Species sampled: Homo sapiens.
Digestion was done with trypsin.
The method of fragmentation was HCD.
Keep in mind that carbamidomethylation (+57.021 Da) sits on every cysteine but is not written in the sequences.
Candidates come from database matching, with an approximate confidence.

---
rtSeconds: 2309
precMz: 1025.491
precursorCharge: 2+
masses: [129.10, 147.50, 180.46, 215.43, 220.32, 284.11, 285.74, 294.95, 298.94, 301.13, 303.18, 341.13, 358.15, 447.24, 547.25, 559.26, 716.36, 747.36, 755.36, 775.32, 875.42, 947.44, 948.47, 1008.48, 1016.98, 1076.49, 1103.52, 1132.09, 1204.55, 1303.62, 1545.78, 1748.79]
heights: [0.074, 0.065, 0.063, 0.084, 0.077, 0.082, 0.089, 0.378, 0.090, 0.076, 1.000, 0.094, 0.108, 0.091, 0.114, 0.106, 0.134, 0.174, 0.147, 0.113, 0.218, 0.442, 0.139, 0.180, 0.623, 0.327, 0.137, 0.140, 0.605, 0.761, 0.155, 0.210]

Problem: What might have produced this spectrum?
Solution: WNGFGGKVQEGETIEDGAR
Est. probability: 0.99
Competing matches: none close

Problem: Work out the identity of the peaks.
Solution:
284.11 → b2-NH3+
301.13 → b2+
303.18 → y3+
341.13 → b3-NH3+
358.15 → b3+
547.25 → y5+
716.36 → y13++
747.36 → b7+
875.42 → y17++
947.44 → y9+
1016.98 → precursor-NH3++
1076.49 → y10+
1103.52 → b10+
1204.55 → y11+
1303.62 → y12+
1545.78 → y15+

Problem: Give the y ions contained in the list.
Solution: y3, y5, y9, y10, y11, y12, y13, y15 and y17.

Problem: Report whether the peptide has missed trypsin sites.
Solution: Yes; the enzyme missed 1, after K7.